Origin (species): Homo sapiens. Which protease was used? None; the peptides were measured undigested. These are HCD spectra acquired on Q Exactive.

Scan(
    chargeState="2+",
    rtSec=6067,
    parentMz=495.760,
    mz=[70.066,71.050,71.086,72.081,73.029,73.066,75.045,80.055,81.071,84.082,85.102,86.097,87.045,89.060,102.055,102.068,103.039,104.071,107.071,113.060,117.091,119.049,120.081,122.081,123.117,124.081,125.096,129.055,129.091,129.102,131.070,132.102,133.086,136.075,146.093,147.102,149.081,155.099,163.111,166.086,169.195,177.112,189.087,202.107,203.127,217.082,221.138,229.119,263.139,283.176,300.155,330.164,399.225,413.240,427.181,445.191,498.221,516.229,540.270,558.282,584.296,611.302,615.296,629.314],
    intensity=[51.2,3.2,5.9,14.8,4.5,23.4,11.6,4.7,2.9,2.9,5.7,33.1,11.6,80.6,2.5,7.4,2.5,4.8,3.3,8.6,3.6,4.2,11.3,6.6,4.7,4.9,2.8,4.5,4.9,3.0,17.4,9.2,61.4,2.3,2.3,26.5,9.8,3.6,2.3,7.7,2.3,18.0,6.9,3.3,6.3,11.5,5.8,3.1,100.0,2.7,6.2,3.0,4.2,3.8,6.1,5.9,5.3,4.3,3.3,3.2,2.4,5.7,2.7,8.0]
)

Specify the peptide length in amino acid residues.
9 residues long.

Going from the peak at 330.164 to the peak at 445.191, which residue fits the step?
Gap of 115.027 observed, consistent with residue mass 115.027 for aspartate (D).

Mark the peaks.
70.066: P immonium
72.081: V immonium
86.097: L/I immonium
102.055: E immonium
120.081: F immonium
166.086: y1
189.087: a2
217.082: b2
263.139: y2
300.155: int. DLA
330.164: b3
399.225: int. DLAV
413.240: int. LDLA
427.181: b4-H2O
445.191: b4
540.270: b5-H2O
558.282: b5
611.302: b6-H2O
629.314: b6

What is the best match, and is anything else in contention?
SELDLAVPF [confident]